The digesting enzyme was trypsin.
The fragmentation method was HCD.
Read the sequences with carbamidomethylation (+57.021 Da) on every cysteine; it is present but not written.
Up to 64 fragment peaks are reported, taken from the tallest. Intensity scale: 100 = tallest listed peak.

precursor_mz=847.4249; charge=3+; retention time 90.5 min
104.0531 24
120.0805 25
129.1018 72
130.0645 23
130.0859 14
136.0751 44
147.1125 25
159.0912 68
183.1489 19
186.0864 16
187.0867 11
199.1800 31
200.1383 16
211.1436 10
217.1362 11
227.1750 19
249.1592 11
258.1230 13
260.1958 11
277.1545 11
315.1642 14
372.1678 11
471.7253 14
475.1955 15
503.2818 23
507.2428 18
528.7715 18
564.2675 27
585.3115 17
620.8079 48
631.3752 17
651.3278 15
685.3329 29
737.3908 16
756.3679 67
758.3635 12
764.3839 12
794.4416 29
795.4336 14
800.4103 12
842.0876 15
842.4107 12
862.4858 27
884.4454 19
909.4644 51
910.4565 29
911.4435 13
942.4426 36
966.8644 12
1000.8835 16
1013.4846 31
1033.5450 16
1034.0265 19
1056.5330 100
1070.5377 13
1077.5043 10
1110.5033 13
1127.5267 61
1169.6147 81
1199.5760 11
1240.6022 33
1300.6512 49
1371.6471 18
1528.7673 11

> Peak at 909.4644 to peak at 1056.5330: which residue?
Measured gap 147.0686 versus residue mass 147.0684: a match to phenylalanine (F).

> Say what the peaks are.
147.1125 y1 +K
260.1958 y2 +L
503.2818 y4 +DQ
631.3752 y5 +K
794.4416 y6 +Y
909.4644 y7 +D
1056.5330 y8 +F
528.7715 y8 2+
1169.6147 y9 +L
585.3115 y9 2+
1300.6512 y10 +M
1033.5450 y17 2+
200.1383 b2 +KA
315.1642 b3 +D
475.1955 b4 +C
685.3329 b6 +PI
756.3679 b7 +A
942.4426 b8 +W
471.7253 b8 2+
1013.4846 b9 +A
507.2428 b9 2+
1127.5267 b10 +N
564.2675 b10 2+
1240.6022 b11 +L
620.8079 b11 2+
1371.6471 b12 +M
129.1018 y1-H2O
130.0859 y1-NH3
884.4454 y14-NH3 2+
1110.5033 b10-NH3
183.1489 internal-PI-CO
186.0864 internal-AN
211.1436 internal-PI
258.1230 internal-AW
372.1678 internal-WAN
104.0531 immonium M
120.0805 immonium F
136.0751 immonium Y
159.0912 immonium W

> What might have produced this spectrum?
1. KADCPIAWANLMLFDYKDQLK 99%

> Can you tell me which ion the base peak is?
It is y8 at m/z 1056.5330: the last 8 residues (FDYKDQLK), charge 1+.